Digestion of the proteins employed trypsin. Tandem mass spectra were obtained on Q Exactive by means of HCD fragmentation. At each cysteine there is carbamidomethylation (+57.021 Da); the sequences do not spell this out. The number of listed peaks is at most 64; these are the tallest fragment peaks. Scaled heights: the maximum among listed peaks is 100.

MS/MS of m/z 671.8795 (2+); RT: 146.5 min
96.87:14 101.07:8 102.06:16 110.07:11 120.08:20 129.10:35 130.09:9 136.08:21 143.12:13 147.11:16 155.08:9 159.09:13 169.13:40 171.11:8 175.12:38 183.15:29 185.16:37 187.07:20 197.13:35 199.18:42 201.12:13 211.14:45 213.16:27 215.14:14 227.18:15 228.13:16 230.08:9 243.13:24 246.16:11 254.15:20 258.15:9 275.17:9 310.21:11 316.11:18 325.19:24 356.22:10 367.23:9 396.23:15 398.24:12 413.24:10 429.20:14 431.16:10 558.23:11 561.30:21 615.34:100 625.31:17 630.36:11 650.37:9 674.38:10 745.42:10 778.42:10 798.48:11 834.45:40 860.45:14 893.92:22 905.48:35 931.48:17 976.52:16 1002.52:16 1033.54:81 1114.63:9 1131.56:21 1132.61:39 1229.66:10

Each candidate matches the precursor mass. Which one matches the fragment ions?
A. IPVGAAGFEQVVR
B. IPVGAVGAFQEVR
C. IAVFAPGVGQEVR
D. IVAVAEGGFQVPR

The answer is A.

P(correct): 0.99
Peak labels: 101.07 Imm-Q, 102.06 Imm-E, 120.08 Imm-F, 175.12 y1, 183.15 a2, 211.14 b2, 228.13 int(VGA), 254.15 int(PVG), 310.21 b3, 325.19 int(PVGA), 367.23 b4, 396.23 int(PVGAA), 615.34 y12++, 630.36 y5, 834.45 y7, 905.48 y8, 976.52 y9, 1033.54 y10, 1132.61 y11, 1229.66 y12